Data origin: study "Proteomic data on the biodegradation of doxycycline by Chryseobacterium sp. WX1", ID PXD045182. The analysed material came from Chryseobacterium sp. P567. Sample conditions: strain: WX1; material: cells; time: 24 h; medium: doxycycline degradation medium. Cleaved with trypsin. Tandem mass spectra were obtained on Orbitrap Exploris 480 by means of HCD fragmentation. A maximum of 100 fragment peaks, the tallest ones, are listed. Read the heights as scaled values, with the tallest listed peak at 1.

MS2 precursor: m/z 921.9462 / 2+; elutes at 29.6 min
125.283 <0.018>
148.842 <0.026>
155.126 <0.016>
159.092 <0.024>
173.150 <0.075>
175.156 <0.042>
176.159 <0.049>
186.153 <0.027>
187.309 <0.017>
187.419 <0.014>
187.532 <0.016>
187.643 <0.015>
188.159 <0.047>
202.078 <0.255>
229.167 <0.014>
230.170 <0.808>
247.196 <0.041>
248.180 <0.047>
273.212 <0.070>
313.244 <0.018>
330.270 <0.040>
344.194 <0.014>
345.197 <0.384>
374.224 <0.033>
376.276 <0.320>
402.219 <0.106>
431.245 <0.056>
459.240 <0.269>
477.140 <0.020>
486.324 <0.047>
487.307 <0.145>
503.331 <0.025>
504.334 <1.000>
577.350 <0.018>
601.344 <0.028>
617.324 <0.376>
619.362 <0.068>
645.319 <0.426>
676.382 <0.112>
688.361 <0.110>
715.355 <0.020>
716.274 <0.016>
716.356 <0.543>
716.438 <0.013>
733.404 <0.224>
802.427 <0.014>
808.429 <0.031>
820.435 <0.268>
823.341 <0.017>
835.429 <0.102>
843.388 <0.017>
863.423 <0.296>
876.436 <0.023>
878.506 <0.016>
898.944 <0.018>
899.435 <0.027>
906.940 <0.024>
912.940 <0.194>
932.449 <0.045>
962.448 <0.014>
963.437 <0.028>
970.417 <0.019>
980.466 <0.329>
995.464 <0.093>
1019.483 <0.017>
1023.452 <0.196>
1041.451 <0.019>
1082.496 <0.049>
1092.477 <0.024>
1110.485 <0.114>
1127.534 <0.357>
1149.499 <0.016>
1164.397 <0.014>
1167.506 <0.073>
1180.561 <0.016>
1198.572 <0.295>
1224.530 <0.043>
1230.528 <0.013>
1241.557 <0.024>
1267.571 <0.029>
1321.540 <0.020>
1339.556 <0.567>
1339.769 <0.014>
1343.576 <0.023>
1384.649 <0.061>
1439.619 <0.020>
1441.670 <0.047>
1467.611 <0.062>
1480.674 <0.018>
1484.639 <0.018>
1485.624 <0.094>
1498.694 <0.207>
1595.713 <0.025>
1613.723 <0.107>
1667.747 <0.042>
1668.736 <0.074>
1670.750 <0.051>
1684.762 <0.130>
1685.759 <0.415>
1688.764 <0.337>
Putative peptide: [TMT6plex]-DGGWAFC[Carbamidomethyl]SGGDQK[TMT6plex]
Posterior probability: 99%
Other candidates: none
Mods: a TMT 6/10/11-plex tag on the N-terminus, carbamidomethylation on C7 and a TMT 6/10/11-plex tag on K13 | Molecular formula: C74[13C]8H121N19[15N]2O25S | Theoretical neutral mass: 1841.8772 Da | Error: +0.3 ppm | Cleavages seen: 12 of 12 | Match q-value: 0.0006 | Neutral mass: 1841.878 Da
Interpreted peaks:
159.092: imm. W
230.170: tag ion
345.197: b1
374.224: a2
376.276: y1
402.219: b2
431.245: a3
459.240: b3
486.324: y2-H2O
487.307: y2-NH3
504.334: y2
617.324: a4
619.362: y3
645.319: b4
676.382: y4
688.361: a5
716.356: b5
733.404: y5
802.427: y6-H2O
820.435: y6
835.429: a6
863.423: b6
912.940: precursor-H2O++
962.448: y7-H2O
963.437: y7-NH3
980.466: y7
995.464: a7
1023.452: b7
1082.496: a8
1092.477: b8-H2O
1110.485: b8
1127.534: y8
1149.499: b9-H2O
1167.506: b9
1180.561: y9-H2O
1198.572: y9
1224.530: b10
1321.540: b11-H2O
1339.556: b11
1384.649: y10
1439.619: a12
1441.670: y11
1467.611: b12
1480.674: y12-H2O
1498.694: y12